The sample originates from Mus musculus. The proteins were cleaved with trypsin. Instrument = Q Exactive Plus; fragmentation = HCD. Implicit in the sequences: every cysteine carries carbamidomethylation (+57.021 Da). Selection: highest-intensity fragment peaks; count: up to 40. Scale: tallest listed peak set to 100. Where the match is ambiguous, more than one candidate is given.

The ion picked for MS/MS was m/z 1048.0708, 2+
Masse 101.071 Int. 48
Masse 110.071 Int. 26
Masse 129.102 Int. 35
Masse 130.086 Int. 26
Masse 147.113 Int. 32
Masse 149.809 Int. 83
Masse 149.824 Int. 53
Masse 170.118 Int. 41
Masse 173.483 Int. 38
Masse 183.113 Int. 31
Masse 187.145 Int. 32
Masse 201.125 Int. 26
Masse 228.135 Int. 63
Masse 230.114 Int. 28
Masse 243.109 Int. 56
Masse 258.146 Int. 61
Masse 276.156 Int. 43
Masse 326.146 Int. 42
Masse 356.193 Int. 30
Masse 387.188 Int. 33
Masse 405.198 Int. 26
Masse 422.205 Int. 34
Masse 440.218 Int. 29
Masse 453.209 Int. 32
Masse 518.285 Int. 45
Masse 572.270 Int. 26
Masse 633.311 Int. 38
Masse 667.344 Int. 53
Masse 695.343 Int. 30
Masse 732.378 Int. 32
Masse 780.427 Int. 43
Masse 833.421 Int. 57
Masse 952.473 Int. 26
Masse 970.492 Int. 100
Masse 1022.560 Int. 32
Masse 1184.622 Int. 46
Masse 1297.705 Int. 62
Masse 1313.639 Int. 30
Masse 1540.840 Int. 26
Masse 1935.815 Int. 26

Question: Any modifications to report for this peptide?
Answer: Yes. To be listed: hydroxyisobutyrylation on K9.

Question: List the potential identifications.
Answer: INQTVEILK(hib)HTVDIEEK
Probability: 0.90

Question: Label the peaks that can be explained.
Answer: y1 +K = 147.113, y2 +E = 276.156, y3 +E = 405.198, y4 +I = 518.285, y5 +D = 633.311, y6 +V = 732.378, y7 +T = 833.421, y8 +H = 970.492, y9 +K(hib) = 1184.622, y10 +L = 1297.705, b2 +IN = 228.135, b3 +Q = 356.193, y1-H2O = 129.102, y1-NH3 = 130.086, y2-H2O = 258.146, y3-H2O = 387.188, y8-H2O = 952.473, b4-NH3 = 440.218, b6-H2O = 667.344, b7-H2O = 780.427, TV-H2O internal = 183.113, TV internal = 201.125, QT internal = 230.114, NQ internal = 243.109, HTVD internal = 453.209, Imm-Q = 101.071, Imm-H = 110.071

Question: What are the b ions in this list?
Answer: b2 and b3.

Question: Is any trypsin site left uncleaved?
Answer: None were missed.

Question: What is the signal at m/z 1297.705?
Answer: It is y10 at m/z 1297.705: the last 10 residues (LKHTVDIEEK), charge 1+.

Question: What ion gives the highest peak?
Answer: That peak, m/z 970.492, is y8: the last 8 residues (HTVDIEEK), charge 1+.